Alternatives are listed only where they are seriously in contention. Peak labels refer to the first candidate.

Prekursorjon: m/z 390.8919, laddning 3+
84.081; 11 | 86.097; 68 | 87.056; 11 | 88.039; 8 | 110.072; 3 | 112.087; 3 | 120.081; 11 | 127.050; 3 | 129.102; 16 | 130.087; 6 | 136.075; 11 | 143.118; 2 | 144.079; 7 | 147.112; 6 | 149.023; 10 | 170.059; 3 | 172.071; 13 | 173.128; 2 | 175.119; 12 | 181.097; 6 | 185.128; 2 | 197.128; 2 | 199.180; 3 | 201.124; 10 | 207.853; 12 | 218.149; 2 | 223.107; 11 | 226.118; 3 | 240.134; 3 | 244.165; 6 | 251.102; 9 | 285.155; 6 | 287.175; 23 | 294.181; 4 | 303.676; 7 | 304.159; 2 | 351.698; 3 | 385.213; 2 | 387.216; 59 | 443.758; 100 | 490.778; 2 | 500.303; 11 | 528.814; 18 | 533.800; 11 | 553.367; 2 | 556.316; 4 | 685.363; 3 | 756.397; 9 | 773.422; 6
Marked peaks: 86.10 is imm L/I | 87.06 is a1 | 112.09 is imm R-NH3 | 144.08 is a2 | 172.07 is b2 | 175.12 is y1 | 185.13 is internal IA | 285.16 is b3 | 287.18 is y4^2 | 304.16 is y2 | 351.70 is y5^2 | 385.21 is precursor-NH3^3 | 387.22 is y6^2 | 443.76 is y7^2 | 500.30 is y8^2 | 528.81 is y9^2 | 556.32 is y4-NH3 | 685.36 is y5-NH3 | 756.40 is y6-NH3 | 773.42 is y6
Match: NGLIAELRER
Confidence: very high
Also possible: none
Modified residues: none
Elemental formula: C49H87N17O16
Mass error: +1.9 ppm
Matched intensity: 66%
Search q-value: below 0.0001
Source protein: 30S ribosomal protein S21 (rpsU, Q8VRF1)

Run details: Sample organism: Burkholderia sp. H5.7(2011). Sample details: strain: SRS-46; genome: SAMN08567954; material: cells; treatment: uranyl nitrate; dose: 1000 µM uranium; time: 1 day; medium: 4 M medium with 0.04% yeast extract. Proteins were digested with trypsin. What were the spectra measured on? Q Exactive.